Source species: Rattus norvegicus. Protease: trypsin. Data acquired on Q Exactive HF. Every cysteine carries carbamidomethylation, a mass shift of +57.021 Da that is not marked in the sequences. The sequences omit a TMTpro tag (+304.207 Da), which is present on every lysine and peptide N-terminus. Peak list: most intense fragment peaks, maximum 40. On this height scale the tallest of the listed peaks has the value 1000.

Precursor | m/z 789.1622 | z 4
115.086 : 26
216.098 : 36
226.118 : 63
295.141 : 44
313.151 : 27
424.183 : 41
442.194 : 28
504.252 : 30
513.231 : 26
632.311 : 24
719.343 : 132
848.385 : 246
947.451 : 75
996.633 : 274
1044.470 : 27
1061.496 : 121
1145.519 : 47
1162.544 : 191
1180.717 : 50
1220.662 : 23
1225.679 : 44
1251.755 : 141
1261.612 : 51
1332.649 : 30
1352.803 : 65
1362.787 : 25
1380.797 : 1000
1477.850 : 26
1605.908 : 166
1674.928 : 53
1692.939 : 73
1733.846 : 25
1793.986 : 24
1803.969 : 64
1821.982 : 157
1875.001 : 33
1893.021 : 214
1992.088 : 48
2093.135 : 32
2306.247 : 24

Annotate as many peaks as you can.
mz,ion
504.252,y4
632.311,y5
719.343,y6
848.385,y7
947.451,y8
1061.496,y9
1162.544,y10
1261.612,y11
1332.649,y12
996.633,b4
1180.717,b6
1251.755,b7
1380.797,b8
1477.850,b9
1605.908,b10
1692.939,b11
1821.982,b12
1893.021,b13
1992.088,b14
2093.135,b15
2306.247,b17
1044.470,y9-NH3
1145.519,y10-NH3
1362.787,b8-H2O
1674.928,b11-H2O
1803.969,b12-H2O
1875.001,b13-H2O
1352.803,a8
1793.986,a12
216.098,internal QS
226.118,internal PQ
295.141,internal PQS-H2O
313.151,internal PQS
442.194,internal EPQS
513.231,internal PQSEA

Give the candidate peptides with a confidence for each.
TGTKPSAEPQSEAVTNVESQNTNR - 99%

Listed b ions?
b4, b6, b7, b8, b9, b10, b11, b12, b13, b14, b15 and b17.

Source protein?
Leucine-rich repeat and fibronectin type-III domain-containing protein 5 (Lrfn5, D4A1J9), residues 647 to 670.

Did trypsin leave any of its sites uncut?
Missed sites: 0.